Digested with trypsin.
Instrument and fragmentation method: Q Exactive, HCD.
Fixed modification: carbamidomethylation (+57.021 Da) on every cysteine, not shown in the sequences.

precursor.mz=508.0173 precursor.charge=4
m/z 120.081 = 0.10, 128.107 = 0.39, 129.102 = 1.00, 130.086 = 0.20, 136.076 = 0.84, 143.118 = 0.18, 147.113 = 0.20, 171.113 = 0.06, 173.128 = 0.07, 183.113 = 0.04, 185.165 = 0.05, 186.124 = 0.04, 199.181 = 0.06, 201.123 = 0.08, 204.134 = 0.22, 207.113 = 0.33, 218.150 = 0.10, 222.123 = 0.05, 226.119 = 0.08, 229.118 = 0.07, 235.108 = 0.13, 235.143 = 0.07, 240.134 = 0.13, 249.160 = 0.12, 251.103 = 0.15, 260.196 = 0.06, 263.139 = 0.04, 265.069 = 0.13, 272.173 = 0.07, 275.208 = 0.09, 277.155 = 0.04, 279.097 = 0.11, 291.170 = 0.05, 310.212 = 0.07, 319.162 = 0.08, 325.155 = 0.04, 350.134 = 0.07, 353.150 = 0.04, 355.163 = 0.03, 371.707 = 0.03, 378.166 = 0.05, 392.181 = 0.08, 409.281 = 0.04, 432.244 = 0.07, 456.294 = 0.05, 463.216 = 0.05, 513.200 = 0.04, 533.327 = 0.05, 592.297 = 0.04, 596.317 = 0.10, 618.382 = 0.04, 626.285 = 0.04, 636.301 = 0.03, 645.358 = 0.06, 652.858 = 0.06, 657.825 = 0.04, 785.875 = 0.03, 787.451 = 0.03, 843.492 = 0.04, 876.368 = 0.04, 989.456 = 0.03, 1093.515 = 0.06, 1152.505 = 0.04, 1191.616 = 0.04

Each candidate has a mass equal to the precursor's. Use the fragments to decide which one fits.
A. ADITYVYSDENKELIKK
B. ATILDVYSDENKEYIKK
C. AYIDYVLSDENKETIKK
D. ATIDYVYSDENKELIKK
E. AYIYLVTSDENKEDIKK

Best fit: C
How many b and y ions does each candidate match? 2 for A, 2 for B, 9 for C, 2 for D and 3 for E.

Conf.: almost certain
Interpreted peaks: y1-H2O+ = 129.102; y1-NH3+ = 130.086; imm. Y = 136.076; y1+ = 147.113; a2+ = 207.113; b2+ = 235.108; y2+ = 275.208; int. DYV = 378.166; int. YID = 392.181; b4+ = 463.216; y10++ = 596.317; y5+ = 618.382; b5+ = 626.285; y11++ = 652.858; y7-NH3+ = 843.492; y10+ = 1191.616